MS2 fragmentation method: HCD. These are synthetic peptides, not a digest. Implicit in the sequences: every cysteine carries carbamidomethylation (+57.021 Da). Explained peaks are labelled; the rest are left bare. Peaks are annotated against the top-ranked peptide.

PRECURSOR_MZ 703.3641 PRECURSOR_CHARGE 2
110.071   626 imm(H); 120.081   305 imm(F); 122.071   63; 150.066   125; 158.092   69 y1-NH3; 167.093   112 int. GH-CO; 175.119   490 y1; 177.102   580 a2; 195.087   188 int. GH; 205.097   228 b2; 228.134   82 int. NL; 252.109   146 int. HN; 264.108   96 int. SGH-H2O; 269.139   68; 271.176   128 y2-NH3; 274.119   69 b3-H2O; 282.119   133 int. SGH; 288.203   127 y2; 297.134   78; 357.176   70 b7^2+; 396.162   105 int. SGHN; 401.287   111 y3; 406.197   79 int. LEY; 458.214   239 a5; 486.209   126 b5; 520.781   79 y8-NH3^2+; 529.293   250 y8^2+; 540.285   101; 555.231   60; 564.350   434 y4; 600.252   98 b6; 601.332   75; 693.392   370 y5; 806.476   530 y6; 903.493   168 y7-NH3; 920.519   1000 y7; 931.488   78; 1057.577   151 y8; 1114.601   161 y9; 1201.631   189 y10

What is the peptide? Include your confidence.
GFSGHNLEYLLR (confidence 0.99)